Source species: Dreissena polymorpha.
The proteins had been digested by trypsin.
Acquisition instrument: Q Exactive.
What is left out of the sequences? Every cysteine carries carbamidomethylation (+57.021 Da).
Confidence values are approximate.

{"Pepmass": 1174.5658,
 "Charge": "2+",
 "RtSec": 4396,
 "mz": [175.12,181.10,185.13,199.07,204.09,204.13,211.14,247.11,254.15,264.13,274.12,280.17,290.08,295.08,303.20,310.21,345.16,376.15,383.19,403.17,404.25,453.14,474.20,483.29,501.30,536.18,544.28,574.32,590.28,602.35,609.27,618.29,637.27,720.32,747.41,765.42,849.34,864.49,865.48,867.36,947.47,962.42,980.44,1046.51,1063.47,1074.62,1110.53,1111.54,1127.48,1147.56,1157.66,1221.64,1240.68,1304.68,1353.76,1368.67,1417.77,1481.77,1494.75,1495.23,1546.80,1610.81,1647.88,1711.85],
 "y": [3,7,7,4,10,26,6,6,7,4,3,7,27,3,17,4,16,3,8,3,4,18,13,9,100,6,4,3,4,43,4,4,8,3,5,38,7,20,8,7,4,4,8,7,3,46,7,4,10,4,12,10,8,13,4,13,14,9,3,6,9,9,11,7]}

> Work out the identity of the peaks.
204.13: y2; 303.20: y3; 404.25: y4; 501.30: y5; 602.35: y6; 765.42: y7; 864.49: y8; 1074.62: y10; 1221.64: y11; 1481.77: y13; 1610.81: y14; 1711.85: y15; 185.13: b2; 345.16: b3; 474.20: b4; 637.27: b5; 867.36: b7; 980.44: b8; 1127.48: b9; 483.29: y5-H2O; 747.41: y7-H2O; 1157.66: y11-CH4SO; 1417.77: y13-CH4SO; 849.34: b7-H2O; 962.42: b8-H2O; 1063.47: b9-CH4SO; 609.27: a5; 211.14: internal-PI; 274.12: internal-LC; 290.08: internal-CE; 295.08: internal-M(ox)M(ox); 310.21: internal-PIV; 403.17: internal-LCE; 453.14: internal-CEY; 574.32: internal-PIVYT

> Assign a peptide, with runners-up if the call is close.
ALCEYTELM(ox)M(ox)PIVYTPTVGK (confidence 0.99)

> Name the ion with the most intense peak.
m/z 501.30 is identified as y5, representing the last 5 residues (PTVGK), charge 1+.

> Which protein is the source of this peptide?
Malic enzyme N-terminal domain-containing protein (DPMN_050876, A0A9D4CID9), residues 52 to 71.

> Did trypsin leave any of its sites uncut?
There are none.

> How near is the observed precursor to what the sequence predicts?
Compared with the calculated m/z (1174.5648), the error amounts to +0.9 ppm.